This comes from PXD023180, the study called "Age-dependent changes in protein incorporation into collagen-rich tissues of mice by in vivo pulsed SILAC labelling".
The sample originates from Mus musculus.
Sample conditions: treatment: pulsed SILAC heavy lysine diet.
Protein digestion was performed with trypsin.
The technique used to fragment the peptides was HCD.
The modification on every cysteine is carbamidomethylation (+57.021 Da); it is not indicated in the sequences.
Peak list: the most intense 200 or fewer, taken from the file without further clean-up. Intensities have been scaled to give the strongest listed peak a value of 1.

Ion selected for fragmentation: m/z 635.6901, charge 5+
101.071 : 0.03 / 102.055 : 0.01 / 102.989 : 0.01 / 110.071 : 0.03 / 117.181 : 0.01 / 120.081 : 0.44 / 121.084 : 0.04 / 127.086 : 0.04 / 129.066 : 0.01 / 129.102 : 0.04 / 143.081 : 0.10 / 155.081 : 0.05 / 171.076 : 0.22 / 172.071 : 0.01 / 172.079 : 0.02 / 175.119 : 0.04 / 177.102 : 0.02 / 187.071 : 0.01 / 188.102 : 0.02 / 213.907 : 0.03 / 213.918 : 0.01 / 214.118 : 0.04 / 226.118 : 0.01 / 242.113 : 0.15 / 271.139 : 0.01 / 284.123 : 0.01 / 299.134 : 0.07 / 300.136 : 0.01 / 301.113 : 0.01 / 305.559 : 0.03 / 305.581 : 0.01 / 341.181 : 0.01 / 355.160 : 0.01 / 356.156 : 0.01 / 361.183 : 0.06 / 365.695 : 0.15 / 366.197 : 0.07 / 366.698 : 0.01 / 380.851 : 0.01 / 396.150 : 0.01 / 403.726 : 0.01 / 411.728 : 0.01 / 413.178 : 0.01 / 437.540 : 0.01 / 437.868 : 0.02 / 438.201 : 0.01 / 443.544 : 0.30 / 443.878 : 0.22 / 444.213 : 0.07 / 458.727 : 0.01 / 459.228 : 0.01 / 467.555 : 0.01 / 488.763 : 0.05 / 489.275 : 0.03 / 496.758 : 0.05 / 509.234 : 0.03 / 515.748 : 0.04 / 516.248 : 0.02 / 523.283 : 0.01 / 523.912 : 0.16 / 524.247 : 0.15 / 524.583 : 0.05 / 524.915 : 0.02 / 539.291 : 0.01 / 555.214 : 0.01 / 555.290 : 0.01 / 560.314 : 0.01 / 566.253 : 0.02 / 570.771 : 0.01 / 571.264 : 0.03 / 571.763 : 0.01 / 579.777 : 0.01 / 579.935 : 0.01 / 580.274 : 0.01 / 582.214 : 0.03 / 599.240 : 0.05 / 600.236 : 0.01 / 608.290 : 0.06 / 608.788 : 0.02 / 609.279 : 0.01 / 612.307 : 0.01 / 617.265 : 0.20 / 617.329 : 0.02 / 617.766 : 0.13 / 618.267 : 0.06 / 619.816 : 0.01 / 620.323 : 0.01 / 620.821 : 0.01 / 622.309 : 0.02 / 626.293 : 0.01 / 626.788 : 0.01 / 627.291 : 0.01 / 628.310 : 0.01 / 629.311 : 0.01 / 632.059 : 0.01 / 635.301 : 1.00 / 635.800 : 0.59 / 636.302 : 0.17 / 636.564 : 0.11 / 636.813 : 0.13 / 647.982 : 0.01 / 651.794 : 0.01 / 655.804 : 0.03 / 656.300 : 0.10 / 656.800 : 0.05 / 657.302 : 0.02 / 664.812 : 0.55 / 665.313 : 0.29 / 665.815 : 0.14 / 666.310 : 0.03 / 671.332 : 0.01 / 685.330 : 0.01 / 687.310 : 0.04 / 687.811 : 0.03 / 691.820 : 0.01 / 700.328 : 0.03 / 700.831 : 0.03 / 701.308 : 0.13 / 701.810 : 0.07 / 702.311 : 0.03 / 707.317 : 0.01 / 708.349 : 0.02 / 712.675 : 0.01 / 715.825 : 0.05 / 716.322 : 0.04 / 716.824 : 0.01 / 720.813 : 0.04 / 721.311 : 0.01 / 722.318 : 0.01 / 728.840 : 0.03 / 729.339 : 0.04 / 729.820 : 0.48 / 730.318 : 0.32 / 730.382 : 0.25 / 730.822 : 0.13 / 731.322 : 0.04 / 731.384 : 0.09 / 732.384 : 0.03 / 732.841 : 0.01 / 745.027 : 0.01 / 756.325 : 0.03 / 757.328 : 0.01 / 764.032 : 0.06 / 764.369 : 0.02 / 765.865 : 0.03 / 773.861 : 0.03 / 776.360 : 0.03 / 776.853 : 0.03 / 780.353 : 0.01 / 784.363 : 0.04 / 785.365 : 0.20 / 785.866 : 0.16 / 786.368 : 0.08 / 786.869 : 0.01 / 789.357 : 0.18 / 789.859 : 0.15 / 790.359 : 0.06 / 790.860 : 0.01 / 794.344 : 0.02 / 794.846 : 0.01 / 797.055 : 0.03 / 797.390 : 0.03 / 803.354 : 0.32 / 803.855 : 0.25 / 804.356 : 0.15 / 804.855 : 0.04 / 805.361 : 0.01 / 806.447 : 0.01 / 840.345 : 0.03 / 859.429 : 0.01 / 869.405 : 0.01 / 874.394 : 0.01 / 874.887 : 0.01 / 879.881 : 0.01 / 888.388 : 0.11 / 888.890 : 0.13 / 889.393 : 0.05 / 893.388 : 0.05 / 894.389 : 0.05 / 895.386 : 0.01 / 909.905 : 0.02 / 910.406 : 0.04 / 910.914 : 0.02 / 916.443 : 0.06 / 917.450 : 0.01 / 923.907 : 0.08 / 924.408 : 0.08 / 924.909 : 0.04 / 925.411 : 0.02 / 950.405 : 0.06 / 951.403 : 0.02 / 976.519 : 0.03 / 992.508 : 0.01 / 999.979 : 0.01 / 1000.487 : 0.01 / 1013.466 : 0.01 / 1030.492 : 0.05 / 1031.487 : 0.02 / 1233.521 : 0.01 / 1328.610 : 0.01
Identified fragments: 175.119 (y1), 361.183 (y3), 489.275 (y4), 560.314 (y5), 730.382 (y7), 365.695 (y7^2+), 859.429 (y8), 916.443 (y9), 458.727 (y9^2+), 1030.492 (y10), 515.748 (y10^2+), 579.777 (y11^2+), 608.290 (y12^2+), 1328.610 (y13), 664.812 (y13^2+), 443.544 (y13^3+), 700.328 (y14^2+), 728.840 (y15^2+), 785.365 (y16^2+), 523.912 (y16^3+), 756.325 (b8), 893.388 (b9), 950.405 (b10), 355.160 (b11^3+), 1233.521 (b13), 617.265 (b13^2+), 701.308 (b15^2+), 729.820 (b16^2+), 803.354 (b17^2+), 888.388 (b19^2+), 923.907 (b20^2+), 1013.466 (y10-NH3), 570.771 (y11-H2O^2+), 571.264 (y11-NH3^2+), 655.804 (y13-H2O^2+), 656.300 (y13-NH3^2+), 691.820 (y14-NH3^2+), 776.360 (y16-H2O^2+), 776.853 (y16-NH3^2+), 396.150 (b5-H2O), 720.813 (b16-H2O^2+), 794.344 (b17-H2O^2+), 879.881 (b19-NH3^2+), 127.086 (int(GP-CO)), 129.066 (int(AG)), 143.081 (int(GP(ox)-CO)), 155.081 (int(GP)), 171.076 (int(GP(ox))), 172.071 (int(NG)), 187.071 (int(GE)), 226.118 (int(GPA)), 242.113 (int(P(ox)GA)), 284.123 (int(GP(ox)P(ox))), 299.134 (int(P(ox)GQ)), 301.113 (int(NGE)), 413.178 (int(P(ox)GQN)), 509.234 (int(P(ox)P(ox)GPAG)), 599.240 (int(P(ox)GQNGE)), 101.071 (immonium Q), 102.055 (immonium E), 110.071 (immonium H), 120.081 (immonium F), 121.084 (immonium F isotope), 172.079 (int(GP(ox)) isotope), 300.136 (int(P(ox)GQ) isotope), 366.197 (y7^2+ isotope), 366.698 (y7^2+ 2nd isotope), 443.878 (y13^3+ isotope), 444.213 (y13^3+ 2nd isotope), 516.248 (y10^2+ isotope), 524.247 (y16^3+ isotope), 524.583 (y16^3+ 2nd isotope), 524.915 (y16^3+ 3rd isotope), 571.763 (y11-NH3^2+ isotope), 580.274 (y11^2+ isotope), 608.788 (y12^2+ isotope), 617.766 (b13^2+ isotope), 618.267 (b13^2+ 2nd isotope), 656.800 (y13-NH3^2+ isotope), 657.302 (y13-NH3^2+ 2nd isotope), 665.313 (y13^2+ isotope), 665.815 (y13^2+ 2nd isotope), 700.831 (y14^2+ isotope), 701.810 (b15^2+ isotope), 702.311 (b15^2+ 2nd isotope), 721.311 (b16-H2O^2+ isotope), 729.339 (y15^2+ isotope), 730.318 (b16^2+ isotope), 730.822 (b16^2+ 2nd isotope), 731.322 (b16^2+ 3rd isotope), 731.384 (y7 isotope), 732.384 (y7 2nd isotope), 757.328 (b8 isotope), 785.866 (y16^2+ isotope), 786.368 (y16^2+ 2nd isotope), 786.869 (y16^2+ 3rd isotope), 794.846 (b17-H2O^2+ isotope), 803.855 (b17^2+ isotope), 804.356 (b17^2+ 2nd isotope), 804.855 (b17^2+ 3rd isotope), 888.890 (b19^2+ isotope), 889.393 (b19^2+ 2nd isotope), 894.389 (b9 isotope), 895.386 (b9 2nd isotope), 917.450 (y9 isotope), 924.408 (b20^2+ isotope), 924.909 (b20^2+ 2nd isotope), 925.411 (b20^2+ 3rd isotope), 951.403 (b10 isotope), 1031.487 (y10 isotope)
Match: GGP(ox)GERGEHGP(ox)P(ox)GPAGFP(ox)GAP(ox)GQNGEP(ox)GAKGER - likely